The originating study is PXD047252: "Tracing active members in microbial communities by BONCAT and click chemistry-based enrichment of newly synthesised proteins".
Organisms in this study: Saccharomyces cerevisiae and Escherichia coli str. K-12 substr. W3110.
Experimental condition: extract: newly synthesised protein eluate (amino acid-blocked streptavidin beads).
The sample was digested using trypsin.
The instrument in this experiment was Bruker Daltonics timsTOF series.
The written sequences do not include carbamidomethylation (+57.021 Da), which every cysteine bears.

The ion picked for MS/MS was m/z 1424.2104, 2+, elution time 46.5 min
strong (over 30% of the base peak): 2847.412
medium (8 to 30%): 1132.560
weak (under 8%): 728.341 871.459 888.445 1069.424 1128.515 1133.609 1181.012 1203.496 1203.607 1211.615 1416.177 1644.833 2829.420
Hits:
  VTVSLWQGETQVASGTAPFGGEIIDER (about even)
Precursor neutral mass: 2846.406 Da
Peak labels: 871.459 -> b8, 888.445 -> y8, 1132.560 -> y10, 1203.607 -> y11, 1211.615 -> b11-18, 1644.833 -> b16, 2847.412 -> p